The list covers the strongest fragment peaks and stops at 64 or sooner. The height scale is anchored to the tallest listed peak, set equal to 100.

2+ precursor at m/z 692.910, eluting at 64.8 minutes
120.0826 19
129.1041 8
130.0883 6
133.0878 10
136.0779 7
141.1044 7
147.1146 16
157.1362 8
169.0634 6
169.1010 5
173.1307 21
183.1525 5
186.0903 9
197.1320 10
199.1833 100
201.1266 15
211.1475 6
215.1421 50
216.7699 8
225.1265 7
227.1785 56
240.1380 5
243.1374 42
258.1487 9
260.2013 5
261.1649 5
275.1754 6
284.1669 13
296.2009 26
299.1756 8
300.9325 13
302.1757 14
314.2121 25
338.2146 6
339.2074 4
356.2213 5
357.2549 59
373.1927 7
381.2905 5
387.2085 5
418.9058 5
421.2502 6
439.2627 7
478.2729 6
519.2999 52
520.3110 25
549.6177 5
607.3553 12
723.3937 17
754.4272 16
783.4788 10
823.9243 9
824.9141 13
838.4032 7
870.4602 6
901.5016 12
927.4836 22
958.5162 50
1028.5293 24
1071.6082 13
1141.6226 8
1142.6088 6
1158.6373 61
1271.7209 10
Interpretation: ILSLGFFSYPLK [secure]
Modified residues: none
Intensity explained: 55%
Cleavages seen: 10 of 11
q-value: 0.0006
Protein: phosphatidylserine decarboxylase (psd, A0A1D2LQ04)
Residues: 12-23
Species: Brochothrix thermosphacta
Precursor neutral mass: 1383.805 Da
Order taken from the database: S8-Y9
Peak identities:
immonium F 120.08
y1-H2O 129.10
y1-NH3 130.09
immonium Y 136.08
y1 147.11
internal LS-CO 173.13
internal PL-CO 183.15
a2 199.18
internal LS 201.13
internal PL 211.15
b2 227.18
internal SLG-H2O 240.14
internal SLG 258.15
y2 260.20
b3-H2O 296.20
b3 314.21
y3 357.25
y5 607.36
y6 754.43
y7 901.50
y8 958.52
y9 1071.61
y10-NH3 1141.62
y10 1158.64
y11 1271.72
Probably co-isolated: ELLTGFGFPFQK (2+), giving b2 243.14, y2 275.18, b3 356.22, y4 519.30, y6 723.39, y7 870.46, y8 927.48, y9 1028.53

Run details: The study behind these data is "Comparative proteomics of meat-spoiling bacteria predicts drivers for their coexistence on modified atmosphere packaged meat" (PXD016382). Digest: trypsin. The instrument was Q Exactive HF-X, and the fragmentation method was HCD.